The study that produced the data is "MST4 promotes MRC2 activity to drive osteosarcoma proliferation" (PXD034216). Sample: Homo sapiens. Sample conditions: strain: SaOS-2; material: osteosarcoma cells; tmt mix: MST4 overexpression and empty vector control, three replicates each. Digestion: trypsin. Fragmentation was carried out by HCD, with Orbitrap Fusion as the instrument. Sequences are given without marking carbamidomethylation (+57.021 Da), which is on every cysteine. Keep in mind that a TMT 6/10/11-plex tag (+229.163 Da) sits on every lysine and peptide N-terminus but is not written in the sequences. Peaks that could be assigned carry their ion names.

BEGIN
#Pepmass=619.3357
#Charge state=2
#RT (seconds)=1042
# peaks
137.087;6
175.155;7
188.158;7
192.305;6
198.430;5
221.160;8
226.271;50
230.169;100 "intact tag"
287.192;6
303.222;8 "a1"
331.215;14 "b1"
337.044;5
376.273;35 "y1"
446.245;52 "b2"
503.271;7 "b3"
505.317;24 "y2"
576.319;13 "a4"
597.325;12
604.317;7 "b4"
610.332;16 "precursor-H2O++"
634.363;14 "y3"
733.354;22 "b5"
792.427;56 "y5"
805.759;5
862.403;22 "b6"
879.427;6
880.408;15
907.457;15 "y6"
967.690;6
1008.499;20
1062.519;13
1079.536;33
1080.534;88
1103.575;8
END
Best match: TDGTEEK
Reliability: firm, 99%
Modifications: only the fixed ones
Molecular formula: C46[13C]8H90N10[15N]2O20
Calculated mass: 1236.6603 Da
Precursor mass error: -2.8 ppm
Bonds covered: 6 of 6
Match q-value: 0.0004
Neutral mass: 1236.657 Da
Order taken from the database: none